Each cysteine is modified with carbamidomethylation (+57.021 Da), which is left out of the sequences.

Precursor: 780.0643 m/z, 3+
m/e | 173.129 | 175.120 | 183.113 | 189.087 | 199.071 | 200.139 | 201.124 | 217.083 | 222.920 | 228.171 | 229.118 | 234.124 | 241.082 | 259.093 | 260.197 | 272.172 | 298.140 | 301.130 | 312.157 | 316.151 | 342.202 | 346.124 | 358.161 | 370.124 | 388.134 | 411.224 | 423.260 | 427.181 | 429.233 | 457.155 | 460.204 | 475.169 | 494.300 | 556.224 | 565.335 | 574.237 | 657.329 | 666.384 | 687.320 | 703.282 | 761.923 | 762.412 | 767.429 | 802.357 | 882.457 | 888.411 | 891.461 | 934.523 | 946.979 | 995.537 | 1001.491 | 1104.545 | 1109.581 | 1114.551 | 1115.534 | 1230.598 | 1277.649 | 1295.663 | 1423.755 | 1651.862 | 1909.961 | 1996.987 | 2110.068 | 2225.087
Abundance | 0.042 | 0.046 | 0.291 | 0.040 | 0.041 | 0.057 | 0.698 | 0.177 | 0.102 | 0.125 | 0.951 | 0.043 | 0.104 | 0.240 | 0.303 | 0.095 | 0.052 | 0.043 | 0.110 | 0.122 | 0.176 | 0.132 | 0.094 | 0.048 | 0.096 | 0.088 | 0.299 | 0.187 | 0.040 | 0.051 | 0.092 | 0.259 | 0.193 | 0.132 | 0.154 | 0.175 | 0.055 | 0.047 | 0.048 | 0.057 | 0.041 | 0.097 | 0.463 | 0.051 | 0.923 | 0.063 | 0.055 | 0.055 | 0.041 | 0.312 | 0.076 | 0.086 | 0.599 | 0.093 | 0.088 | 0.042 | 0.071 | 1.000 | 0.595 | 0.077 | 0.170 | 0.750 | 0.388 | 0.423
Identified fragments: [(260.197, "y2"), (423.260, "y3"), (494.300, "y4"), (565.335, "y5"), (666.384, "y6"), (767.429, "y7"), (882.457, "y8"), (995.537, "y9"), (1109.581, "y10"), (1295.663, "y11"), (1423.755, "y12"), (761.923, "y13++"), (1651.862, "y14"), (1909.961, "y16"), (1996.987, "y17"), (2110.068, "y18"), (2225.087, "y19"), (229.118, "b2"), (342.202, "b3"), (429.233, "b4"), (687.320, "b6"), (1277.649, "y11-H2O"), (946.979, "y16-NH3++"), (1104.545, "y19-NH3++"), (411.224, "b4-H2O"), (201.124, "a2"), (189.087, "int. SE-CO"), (199.071, "int. SE-H2O"), (217.083, "int. SE"), (228.171, "int. VK"), (241.082, "int. EE-H2O"), (259.093, "int. EE"), (298.140, "int. DLS-H2O"), (301.130, "int. WN"), (316.151, "int. DLS"), (346.124, "int. SEE"), (358.161, "int. EEV"), (370.124, "int. EEE-H2O"), (388.134, "int. EEE"), (475.169, "int. SEEE")]
ID: IDLSEEEVKWNIDTTAAYLK 99%
Chemical formula: C105H164N24O36 | Calculated mass: 2337.1740 Da | Bond coverage: 17 of 19 | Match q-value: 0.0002 | Protein match: Fructose-bisphosphate aldolase (BJF96_g46, A0A2J8D910) | Protein's organism: Verticillium dahliae | Termini: one end was not made by the enzyme | Order not fixed by the main ion series: L19-K20

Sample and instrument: The sample comes from Verticillium dahliae JR2. Conditions of this sample: strain: JR2; material: mycelium; medium: simulated xylem medium; time: 2 days; extract: GFP pull-down eluate. Protease for the digest: trypsin. The data come from Q Exactive HF. Processing: isotope clusters collapsed and converted to charge 1; other peaks left as measured.